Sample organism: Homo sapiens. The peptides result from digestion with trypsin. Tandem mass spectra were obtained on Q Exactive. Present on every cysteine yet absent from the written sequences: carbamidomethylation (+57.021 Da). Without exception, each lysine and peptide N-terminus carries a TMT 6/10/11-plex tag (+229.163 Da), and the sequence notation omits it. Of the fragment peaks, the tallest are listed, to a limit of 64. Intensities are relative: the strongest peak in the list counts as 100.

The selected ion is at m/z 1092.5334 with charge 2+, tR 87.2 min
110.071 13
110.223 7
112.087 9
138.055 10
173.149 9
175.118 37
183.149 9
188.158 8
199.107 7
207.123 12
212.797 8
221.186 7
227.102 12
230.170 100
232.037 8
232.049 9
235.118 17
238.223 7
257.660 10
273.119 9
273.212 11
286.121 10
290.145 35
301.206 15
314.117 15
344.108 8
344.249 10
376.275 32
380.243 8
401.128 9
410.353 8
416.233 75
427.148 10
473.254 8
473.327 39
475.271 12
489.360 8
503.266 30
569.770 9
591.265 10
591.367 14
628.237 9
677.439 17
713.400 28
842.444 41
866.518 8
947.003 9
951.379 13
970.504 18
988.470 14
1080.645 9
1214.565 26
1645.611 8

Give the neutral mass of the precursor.
Taking the proton mass 1.00728 off the m/z and then multiplying by 2 gives 2183.052 Da.

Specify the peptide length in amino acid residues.
18 residues long.

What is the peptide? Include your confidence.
{"ADSPLEQPEGSPLTQDDR": "99%"}

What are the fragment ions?
112.087 [imm R-NH3] | 175.118 [y1] | 230.170 [whole tag] | 273.119 [y2-NH3] | 273.212 [a1] | 290.145 [y2] | 301.206 [b1] | 416.233 [b2] | 475.271 [a3] | 503.266 [b3] | 713.400 [b5] | 842.444 [b6] | 970.504 [b7] | 988.470 [y9] | 1214.565 [y11]

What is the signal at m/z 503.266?
Identity of m/z 503.266: b3 - the first 3 residues (ADS), charge 1+.

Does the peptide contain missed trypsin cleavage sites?
It has none.